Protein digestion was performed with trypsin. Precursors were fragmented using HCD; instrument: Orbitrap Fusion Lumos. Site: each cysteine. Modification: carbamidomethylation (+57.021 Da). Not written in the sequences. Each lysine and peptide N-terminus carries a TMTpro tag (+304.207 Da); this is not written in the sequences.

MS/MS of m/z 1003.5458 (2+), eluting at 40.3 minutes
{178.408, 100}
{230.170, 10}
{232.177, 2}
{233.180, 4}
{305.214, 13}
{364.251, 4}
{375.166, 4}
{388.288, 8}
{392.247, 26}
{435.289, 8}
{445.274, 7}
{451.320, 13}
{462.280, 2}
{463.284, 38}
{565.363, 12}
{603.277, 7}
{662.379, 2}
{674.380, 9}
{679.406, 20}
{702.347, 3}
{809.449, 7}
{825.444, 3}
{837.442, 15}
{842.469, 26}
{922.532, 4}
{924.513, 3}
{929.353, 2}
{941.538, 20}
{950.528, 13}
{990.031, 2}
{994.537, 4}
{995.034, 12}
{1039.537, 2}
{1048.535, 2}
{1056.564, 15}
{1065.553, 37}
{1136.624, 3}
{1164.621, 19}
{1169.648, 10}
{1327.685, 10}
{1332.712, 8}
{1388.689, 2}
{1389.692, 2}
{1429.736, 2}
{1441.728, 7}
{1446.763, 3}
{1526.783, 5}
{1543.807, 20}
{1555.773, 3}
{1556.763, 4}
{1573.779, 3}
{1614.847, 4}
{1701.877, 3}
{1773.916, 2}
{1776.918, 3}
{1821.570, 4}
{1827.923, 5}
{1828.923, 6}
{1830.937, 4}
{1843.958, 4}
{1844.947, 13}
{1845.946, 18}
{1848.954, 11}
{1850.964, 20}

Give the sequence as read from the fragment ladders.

Precursor record: m/z 1003.5458 | charge 2+ | neutral mass 2005.077 Da.

y ions in order from the C-terminus, measured from water plus a proton (19.018):
y1 451.320: +432.302 = K(+304.21)
y2 565.363: +114.043 = N
y3 679.406: +114.043 = N
y4 842.469: +163.063 = Y
y5 941.538: +99.069 = V
y6 1056.564: +115.026 = D
y7 1169.648: +113.084 = L/I
y8 1332.712: +163.064 = Y
y9 1446.763: +114.051 = N
y10 1543.807: +97.044 = P
y11 1614.847: +71.040 = A
MH+ - last y ion: 391.24 = S with the terminal +304.21

We read the b series from the N-terminus, starting from a proton (1.007):
b1 392.247: +391.240 = S with the terminal +304.21
b2 463.284: +71.037 = A
b4 674.380: +211.096 = a gap (could be N + P, in either order)
b5 837.442: +163.062 = Y
b6 950.528: +113.086 = L/I
b7 1065.553: +115.025 = D
b8 1164.621: +99.068 = V
b9 1327.685: +163.064 = Y
b10 1441.728: +114.043 = N
b11 1555.773: +114.045 = N
What is left from the last b ion to MH+ less water: 432.30 = K(+304.21)

Match = SAPNYLDVYNNK, mass (calc.) = 2005.077 Da. The steps do not tell L from I, so the letters chosen there are not shown by the ladders.

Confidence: high
Assignments: [(305.214, "cleaved tag"), (364.251, "a1"), (375.166, "internal-PNY"), (392.247, "b1"), (435.289, "a2"), (445.274, "b2-H2O"), (451.320, "y1"), (463.284, "b2"), (565.363, "y2"), (603.277, "internal-PNYLD"), (662.379, "y3-NH3"), (674.380, "b4"), (679.406, "y3"), (702.347, "internal-PNYLDV"), (809.449, "a5"), (825.444, "y4-NH3"), (837.442, "b5"), (842.469, "y4"), (922.532, "a6"), (924.513, "y5-NH3"), (941.538, "y5"), (950.528, "b6"), (994.537, "prec-H2O 2+"), (995.034, "prec-NH3 2+"), (1039.537, "y6-NH3"), (1048.535, "b7-NH3"), (1056.564, "y6"), (1065.553, "b7"), (1136.624, "a8"), (1164.621, "b8"), (1169.648, "y7"), (1327.685, "b9"), (1332.712, "y8"), (1429.736, "y9-NH3"), (1441.728, "b10"), (1446.763, "y9"), (1526.783, "y10-NH3"), (1543.807, "y10"), (1555.773, "b11"), (1614.847, "y11")]